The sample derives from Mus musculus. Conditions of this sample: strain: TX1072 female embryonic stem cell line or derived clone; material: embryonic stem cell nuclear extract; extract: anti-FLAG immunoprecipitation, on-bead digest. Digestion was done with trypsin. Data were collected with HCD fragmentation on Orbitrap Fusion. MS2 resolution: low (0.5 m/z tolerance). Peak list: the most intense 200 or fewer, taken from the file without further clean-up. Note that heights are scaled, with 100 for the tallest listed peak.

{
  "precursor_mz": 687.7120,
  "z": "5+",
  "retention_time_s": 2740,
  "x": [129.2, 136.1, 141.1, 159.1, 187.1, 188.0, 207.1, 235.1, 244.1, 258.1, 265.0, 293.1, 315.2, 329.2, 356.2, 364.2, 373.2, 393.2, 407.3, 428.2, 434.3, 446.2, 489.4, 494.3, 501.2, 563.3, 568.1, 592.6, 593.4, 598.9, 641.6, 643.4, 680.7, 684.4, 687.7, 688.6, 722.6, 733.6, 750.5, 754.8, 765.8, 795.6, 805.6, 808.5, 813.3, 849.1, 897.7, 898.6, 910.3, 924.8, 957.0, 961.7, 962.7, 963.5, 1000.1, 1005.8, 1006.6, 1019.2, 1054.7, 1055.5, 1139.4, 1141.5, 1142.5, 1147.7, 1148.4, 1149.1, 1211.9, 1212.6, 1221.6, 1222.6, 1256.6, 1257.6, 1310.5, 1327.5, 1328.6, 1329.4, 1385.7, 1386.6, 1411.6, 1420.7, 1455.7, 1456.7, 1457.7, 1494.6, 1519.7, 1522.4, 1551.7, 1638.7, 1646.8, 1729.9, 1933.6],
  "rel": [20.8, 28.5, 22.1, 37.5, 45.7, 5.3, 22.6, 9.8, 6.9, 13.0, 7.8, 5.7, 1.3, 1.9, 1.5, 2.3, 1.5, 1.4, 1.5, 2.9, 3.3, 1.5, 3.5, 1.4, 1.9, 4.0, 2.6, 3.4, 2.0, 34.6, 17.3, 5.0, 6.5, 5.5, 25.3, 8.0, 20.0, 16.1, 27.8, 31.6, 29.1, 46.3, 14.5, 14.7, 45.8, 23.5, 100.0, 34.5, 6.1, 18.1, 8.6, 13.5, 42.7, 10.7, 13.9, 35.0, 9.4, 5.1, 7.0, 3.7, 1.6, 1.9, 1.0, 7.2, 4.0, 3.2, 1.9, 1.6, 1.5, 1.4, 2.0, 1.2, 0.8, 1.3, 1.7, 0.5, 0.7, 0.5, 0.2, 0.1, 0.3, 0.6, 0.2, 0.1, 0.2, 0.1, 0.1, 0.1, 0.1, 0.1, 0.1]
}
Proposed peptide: GEAYENSDFKWADKPSGSPSFWNRDEASTR (confidence 0.99)
PTMs: none | Monoisotopic mass: 3433.5236 Da | Mass error: +0.0 ppm | Explained intensity: 53% | Cleavages seen: 17 of 29 | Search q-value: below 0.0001 | Protein: G-protein coupled receptor-associated sorting protein 1 (Gprasp1, Q5U4C1) | Protein positions: 181-210 | Order taken from the database: G1-E2, S7-F9, G17-S18, P19-F21, W22-D25, A27-R30
What each peak is: 136.1 imm. Y, 159.1 imm. W, 187.1 b2, 258.1 b3, 434.3 y4, 563.3 y5, 568.1 y9 2+, 598.9 y16 3+, 641.6 y17 3+ or y10 2+, 684.4 precursor-H2O 5+, 733.6 y12 2+, 765.8 y20 3+, 805.6 y14 2+, 808.5 y21 3+, 849.1 y15 2+, 897.7 y16 2+, 924.8 y24 3+, 961.7 y17 2+, 962.7 y25 3+, 1005.8 y26 3+, 1019.2 y18 2+, 1054.7 y19 2+, 1147.7 y20 2+